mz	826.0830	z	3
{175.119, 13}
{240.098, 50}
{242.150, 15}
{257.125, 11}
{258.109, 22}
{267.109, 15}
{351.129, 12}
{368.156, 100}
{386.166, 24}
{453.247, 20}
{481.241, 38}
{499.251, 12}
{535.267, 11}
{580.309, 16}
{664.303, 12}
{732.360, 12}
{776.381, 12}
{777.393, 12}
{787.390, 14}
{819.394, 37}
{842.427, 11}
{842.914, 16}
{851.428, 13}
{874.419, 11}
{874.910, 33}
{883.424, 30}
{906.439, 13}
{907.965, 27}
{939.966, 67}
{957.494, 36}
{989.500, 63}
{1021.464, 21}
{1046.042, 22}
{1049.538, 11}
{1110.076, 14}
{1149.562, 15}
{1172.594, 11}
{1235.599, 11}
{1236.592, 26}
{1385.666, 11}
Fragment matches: 175.119 y1; 535.267 y4; 664.303 y5; 777.393 y6; 906.439 y7; 1021.464 y8; 1149.562 y9; 1236.592 y10; 732.360 y13^2; 819.394 y15^2; 883.424 y16^2; 939.966 y17^2; 989.500 y18^2; 1046.042 y19^2; 1110.076 y20^2; 258.109 b2; 386.166 b3; 499.251 b4; 1172.594 y10-CH4SO; 787.390 y15-CH4SO^2; 851.428 y16-CH4SO^2; 874.419 y16-H2O^2; 874.910 y16-NH3^2; 907.965 y17-CH4SO^2; 957.494 y18-CH4SO^2; 240.098 b2-H2O; 368.156 b3-H2O; 481.241 b4-H2O; 580.309 b5-H2O; 242.150 int(QI); 257.125 int(QQ)
Peptide call: EQQIVIQSSGGLSKDEIENM(+15.99)VR
P(correct): 99%
Formula: C102H174N30O39S
Calculated monoisotopic mass: 2475.2275 Da
Error: -0.1 ppm
Intensity explained: 87%

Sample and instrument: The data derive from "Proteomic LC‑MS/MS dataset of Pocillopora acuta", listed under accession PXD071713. Origin (species): Pocillopora acuta. The sample: material: whole larvae (pool of 10); time: planula larva. The proteins were cleaved with trypsin. Instrument = Q Exactive HF; fragmentation = HCD.